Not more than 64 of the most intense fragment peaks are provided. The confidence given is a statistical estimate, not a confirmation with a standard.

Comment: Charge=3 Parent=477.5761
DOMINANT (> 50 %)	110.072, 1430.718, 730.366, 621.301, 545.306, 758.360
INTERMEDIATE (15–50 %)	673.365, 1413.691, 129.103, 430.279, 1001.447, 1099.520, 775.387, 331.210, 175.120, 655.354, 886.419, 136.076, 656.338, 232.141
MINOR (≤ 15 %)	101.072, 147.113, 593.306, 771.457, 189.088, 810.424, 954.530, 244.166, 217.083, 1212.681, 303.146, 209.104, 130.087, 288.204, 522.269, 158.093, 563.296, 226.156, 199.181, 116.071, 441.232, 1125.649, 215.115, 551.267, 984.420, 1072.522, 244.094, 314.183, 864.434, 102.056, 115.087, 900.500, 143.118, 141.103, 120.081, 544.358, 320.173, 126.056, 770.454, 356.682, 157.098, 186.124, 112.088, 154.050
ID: YRTEAHQDVVGR - 0.99
PTMs: none
Elemental formula: C60H95N21O20
Calculated mass: 1429.7062 Da
Precursor mass error: +0.2 ppm
Backbone bonds with an ion: 9 of 11
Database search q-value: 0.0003
Protein: RNA cytidine acetyltransferase (Nat10, Q8K224)
Organism: Mus musculus
Observed mass: 1429.706 Da
Stretches of unproven order: Y1-R2, T3-E4
Marked peaks:
101.072 imm. Q
102.056 imm. E
110.072 imm. H
112.088 imm. R-NH3
129.103 internal VG-CO
136.076 imm. Y
157.098 internal VG
158.093 y1-NH3
175.120 y1
209.104 internal AH
215.115 y2-NH3
232.141 y2
244.094 internal QD
303.146 b2-NH3
314.183 y3-NH3
320.173 b2
331.210 y3
430.279 y4
441.232 y8++
545.306 y5
593.306 a5
621.301 b5
655.354 y6-H2O
656.338 y6-NH3
673.365 y6
730.366 a6
758.360 b6
810.424 y7
864.434 y8-NH3
886.419 b7
984.420 b8-NH3
1001.447 b8
1430.718 precursor

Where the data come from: Organism of origin: Mus musculus. Digestion of the proteins employed trypsin. Instrument of acquisition: Q Exactive HF. Fragments with a clear isotope pattern were recalculated as singly charged ions.